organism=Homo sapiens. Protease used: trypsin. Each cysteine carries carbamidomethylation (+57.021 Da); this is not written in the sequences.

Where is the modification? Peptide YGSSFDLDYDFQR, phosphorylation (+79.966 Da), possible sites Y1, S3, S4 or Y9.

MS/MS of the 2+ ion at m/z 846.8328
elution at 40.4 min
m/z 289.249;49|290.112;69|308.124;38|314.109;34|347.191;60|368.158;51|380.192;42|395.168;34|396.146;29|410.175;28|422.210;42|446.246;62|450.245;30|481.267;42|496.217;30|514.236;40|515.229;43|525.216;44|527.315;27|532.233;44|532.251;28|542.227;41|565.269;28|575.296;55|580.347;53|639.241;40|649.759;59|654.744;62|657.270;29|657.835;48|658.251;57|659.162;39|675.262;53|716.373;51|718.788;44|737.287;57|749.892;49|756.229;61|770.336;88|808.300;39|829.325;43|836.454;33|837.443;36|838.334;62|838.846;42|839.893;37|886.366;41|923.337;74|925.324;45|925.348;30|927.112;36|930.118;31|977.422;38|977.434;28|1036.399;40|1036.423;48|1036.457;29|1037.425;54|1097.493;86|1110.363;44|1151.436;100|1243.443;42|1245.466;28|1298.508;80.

Ion(s) b7 at 770.336, y8 at 1151.436 and y9 at 1298.508: match for Y9, no match for S4. The site that agrees with b7 at 770.336, y8 at 1151.436 and y9 at 1298.508 is Y9 and not S3. b7 at 770.336, y8 at 1151.436 and y9 at 1298.508 can be matched with the modification on Y9, but not with it on Y1. It sits on Y9: YGSSFDLDY[+79.9663]DFQR.

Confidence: 99%
Marked peaks: y8 1151.436, b7 770.336, y9 1298.508, y6 923.337, b3-H2O 290.112, p-NH3^2 838.334, y9^2 649.759, y7 isotope 1037.425, y7 1036.423, b9-H2O 1110.363, b10 1243.443, b5 542.227, b6-H2O 639.241, y5 808.300, b3 308.124, y3 450.245, y4 565.269